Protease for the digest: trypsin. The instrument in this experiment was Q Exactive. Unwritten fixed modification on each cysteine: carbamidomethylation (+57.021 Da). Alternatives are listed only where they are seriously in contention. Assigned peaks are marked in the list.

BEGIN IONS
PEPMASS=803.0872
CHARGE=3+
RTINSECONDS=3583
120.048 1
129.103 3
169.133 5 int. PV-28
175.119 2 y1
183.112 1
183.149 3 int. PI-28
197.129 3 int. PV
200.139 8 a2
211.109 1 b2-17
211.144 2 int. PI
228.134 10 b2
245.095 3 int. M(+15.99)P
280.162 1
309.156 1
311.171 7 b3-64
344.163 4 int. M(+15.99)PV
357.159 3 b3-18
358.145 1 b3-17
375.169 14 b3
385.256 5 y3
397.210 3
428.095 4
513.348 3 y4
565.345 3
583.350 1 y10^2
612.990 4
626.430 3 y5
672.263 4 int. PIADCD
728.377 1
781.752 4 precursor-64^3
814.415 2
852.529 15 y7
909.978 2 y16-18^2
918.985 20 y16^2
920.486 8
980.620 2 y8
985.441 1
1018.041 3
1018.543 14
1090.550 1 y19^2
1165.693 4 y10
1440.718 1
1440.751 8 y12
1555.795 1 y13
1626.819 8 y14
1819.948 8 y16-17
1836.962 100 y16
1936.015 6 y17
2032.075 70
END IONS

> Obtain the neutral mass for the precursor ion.
Taking the proton mass 1.00728 off the m/z and then multiplying by 3 gives 2406.240 Da.

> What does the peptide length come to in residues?
Residue count: 21.

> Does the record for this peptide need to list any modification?
Yes, record oxidation on M3.

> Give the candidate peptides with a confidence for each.
NLM(+15.99)PVPIADCDGQKPEIKPIR (confidence 99%)

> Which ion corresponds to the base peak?
Peak m/z 1836.962 -> y16: the last 16 residues (PIADCDGQKPEIKPIR), charge 1+.

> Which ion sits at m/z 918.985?
The m/z 918.985 peak is y16^2, meaning the last 16 residues (PIADCDGQKPEIKPIR), charge 2+.